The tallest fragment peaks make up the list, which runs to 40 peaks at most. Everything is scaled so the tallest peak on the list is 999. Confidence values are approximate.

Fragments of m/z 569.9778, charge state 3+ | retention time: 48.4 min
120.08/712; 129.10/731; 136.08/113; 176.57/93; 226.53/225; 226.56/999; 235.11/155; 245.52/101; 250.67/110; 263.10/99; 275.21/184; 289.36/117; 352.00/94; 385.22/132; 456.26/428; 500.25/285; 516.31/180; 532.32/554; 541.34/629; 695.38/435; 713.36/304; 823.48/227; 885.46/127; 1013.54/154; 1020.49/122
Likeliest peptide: RLDDVNATKYPIFR (strong)
Modifications: none
Intensity explained: 42%
Organism: Fervidobacterium gondwanense
Labelled peaks: 120.08 [Imm-F] | 136.08 [Imm-Y] | 385.22 [b3] | 500.25 [b4] | 532.32 [y4] | 695.38 [y5] | 713.36 [b6] | 823.48 [y6] | 885.46 [b8] | 1013.54 [b9]

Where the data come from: The biological material was derived from Fervidobacterium gondwanense DSM 13020. Sample conditions: strain: DSM 13020; genome: CP126501. Proteolytic enzyme: trypsin. Note that the instrument was Orbitrap Exploris 480.